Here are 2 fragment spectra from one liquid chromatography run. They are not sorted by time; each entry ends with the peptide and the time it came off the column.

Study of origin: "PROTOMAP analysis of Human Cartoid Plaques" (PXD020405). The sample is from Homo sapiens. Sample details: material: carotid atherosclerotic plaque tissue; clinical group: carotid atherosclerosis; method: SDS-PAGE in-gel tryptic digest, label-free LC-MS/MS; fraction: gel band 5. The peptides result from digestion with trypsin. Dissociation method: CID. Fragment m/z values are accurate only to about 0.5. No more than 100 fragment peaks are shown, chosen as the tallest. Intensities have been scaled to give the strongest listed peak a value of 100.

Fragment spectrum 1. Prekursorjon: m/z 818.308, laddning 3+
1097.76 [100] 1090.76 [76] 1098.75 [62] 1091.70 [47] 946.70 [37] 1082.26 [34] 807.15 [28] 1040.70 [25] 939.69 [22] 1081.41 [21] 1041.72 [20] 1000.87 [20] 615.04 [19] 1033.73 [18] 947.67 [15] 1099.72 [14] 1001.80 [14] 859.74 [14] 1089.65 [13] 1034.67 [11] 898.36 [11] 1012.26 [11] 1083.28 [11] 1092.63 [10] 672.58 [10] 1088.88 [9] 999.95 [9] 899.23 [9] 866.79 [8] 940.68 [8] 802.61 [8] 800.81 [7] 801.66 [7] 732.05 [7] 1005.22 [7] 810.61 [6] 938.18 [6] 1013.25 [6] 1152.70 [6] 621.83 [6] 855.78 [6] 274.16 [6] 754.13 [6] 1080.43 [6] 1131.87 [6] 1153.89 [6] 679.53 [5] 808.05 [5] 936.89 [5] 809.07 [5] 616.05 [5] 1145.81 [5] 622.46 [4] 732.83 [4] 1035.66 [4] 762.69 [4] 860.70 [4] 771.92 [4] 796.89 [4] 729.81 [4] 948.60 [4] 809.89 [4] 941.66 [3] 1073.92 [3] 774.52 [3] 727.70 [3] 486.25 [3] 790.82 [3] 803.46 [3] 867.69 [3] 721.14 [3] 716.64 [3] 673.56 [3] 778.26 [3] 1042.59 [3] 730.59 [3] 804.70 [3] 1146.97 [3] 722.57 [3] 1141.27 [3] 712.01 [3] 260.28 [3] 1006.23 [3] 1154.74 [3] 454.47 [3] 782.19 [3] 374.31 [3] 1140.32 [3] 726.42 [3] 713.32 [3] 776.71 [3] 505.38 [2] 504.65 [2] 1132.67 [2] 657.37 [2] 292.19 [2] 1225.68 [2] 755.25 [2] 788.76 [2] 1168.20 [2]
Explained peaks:
1097.76  y18^2
946.70  y15^2
1082.26  b18^2
1040.70  y17^2
615.04  y10^2
859.74  y14^2
1012.26  y16^2
672.58  y11^2
1088.88  y18-NH3^2 or y18-H2O^2
866.79  b15^2
729.81  y12^2
Top hit: C(+57.02)VNGMC(+71.04)VC(+57.02)DDGYTGEDC(+57.02)RDR, high, 90%
RT: 71.9 min

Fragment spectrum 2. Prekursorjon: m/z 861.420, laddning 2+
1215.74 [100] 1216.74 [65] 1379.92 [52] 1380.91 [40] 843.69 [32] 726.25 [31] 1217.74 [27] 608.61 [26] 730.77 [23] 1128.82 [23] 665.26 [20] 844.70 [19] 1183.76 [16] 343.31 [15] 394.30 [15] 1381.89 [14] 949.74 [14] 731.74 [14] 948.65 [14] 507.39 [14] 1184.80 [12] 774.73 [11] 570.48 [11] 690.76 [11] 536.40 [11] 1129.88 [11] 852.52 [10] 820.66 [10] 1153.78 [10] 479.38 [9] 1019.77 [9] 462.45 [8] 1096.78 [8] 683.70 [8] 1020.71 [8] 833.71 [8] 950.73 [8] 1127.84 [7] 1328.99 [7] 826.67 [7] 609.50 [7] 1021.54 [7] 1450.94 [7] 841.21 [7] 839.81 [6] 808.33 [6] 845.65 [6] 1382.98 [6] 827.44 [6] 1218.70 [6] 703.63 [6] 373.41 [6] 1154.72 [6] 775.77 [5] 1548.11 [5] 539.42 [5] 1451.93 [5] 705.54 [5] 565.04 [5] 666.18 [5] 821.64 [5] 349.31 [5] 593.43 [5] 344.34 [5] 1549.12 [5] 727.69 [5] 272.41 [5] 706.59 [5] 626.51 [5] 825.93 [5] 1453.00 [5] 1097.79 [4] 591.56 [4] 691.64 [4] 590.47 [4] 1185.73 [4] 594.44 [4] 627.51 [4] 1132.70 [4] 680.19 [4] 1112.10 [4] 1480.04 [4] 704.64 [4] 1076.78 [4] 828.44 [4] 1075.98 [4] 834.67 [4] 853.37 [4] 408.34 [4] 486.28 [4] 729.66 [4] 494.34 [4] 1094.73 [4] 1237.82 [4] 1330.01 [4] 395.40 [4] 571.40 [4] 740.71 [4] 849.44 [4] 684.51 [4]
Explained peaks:
1379.92  y12
1380.91  y12 iso1
726.25  y13^2
1183.76  y10
343.31  b3
949.74  y8
1184.80  y10 iso1
774.73  y14^2
690.76  y12^2
536.40  y4
852.52  prec-H2O^2
820.66  y7
1096.78  y9
950.73  y8 iso1
373.41  y3
539.42  b5
821.64  y7 iso1
626.51  b6
1097.79  y9 iso1
Top hit: C(+71.04)PAPVSFENGIYTPR, high, 85%; alternatively other, very low, 15%
RT: 98.2 min